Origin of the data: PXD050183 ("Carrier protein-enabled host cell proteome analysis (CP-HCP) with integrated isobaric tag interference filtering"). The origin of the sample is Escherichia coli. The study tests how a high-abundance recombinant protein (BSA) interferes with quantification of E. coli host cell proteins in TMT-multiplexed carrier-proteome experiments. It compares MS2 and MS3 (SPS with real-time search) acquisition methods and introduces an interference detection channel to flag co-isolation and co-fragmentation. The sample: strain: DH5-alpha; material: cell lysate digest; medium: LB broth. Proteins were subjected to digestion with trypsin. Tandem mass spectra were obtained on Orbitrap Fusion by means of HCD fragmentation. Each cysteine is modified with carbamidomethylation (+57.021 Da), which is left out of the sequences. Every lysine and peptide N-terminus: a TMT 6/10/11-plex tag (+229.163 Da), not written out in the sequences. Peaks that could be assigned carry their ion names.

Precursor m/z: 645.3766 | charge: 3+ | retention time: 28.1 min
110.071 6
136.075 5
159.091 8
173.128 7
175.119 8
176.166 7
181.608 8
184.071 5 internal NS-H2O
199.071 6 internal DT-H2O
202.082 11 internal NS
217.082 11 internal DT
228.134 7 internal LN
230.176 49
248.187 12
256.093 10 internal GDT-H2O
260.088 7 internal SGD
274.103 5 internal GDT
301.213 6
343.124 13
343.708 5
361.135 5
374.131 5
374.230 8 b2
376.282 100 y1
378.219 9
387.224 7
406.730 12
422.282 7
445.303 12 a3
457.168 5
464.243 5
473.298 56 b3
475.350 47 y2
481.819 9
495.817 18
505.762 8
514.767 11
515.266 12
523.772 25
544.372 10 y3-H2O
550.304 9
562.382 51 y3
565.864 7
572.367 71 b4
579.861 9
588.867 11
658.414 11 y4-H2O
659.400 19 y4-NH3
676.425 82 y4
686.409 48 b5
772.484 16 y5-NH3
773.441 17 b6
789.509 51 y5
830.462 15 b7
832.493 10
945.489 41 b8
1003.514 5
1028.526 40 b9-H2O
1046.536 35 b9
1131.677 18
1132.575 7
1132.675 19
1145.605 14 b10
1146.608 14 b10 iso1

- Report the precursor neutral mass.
  The expression (m/z − 1.00728) × 3 evaluates to 1933.108 Da.

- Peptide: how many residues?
  A total of 15 residues.

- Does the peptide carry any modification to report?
  Modifications to report: none.

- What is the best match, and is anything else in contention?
  SGVVNSGDTVLNSVK
How sure: confident, 99%

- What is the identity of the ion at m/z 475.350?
  m/z 475.350 is assigned as y2, that is, the last 2 residues (VK), charge 1+.

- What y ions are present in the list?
  y1, y2, y3, y4 and y5.

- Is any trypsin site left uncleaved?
  There are none.